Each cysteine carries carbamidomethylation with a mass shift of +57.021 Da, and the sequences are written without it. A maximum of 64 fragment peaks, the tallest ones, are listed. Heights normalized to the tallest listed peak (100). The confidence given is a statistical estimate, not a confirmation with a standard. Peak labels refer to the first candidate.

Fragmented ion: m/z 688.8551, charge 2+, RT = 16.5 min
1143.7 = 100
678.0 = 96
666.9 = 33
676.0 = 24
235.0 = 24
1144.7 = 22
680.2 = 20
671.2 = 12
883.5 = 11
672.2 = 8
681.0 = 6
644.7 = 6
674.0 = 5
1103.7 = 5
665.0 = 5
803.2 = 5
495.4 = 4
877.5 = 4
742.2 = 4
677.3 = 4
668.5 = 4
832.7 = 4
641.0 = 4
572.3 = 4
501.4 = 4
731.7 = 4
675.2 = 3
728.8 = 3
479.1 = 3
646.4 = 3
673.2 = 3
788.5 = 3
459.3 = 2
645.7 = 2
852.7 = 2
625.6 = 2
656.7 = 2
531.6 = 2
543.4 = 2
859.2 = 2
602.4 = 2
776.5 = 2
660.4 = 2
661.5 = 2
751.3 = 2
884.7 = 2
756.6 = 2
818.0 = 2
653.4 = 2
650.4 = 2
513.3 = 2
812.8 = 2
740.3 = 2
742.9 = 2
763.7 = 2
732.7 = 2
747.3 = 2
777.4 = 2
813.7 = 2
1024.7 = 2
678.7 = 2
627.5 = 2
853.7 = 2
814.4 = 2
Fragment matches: 877.5 [y(8)] | 788.5 [b(8)] | 572.3 [y(5)-NH3] | 680.2 [precursor-H2O²⁺]
Likeliest peptide: ALSLDNSSQVSQK
Confidence: 90%
Other candidates: nothing close
Molecular formula: C56H97N17O23 | Monoisotopic mass: 1375.6943 Da | Bond coverage: 2 of 12 | Taxon: Mus musculus | Neutral mass: 1375.696 Da | Residues the ladder does not order: A1-D5, N6-S8, Q9-K13

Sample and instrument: Species sampled: Mus musculus. For digestion, trypsin was used. Which instrument? LTQ Orbitrap Velos. Fragment masses are of low resolution, good to about 0.5 m/z.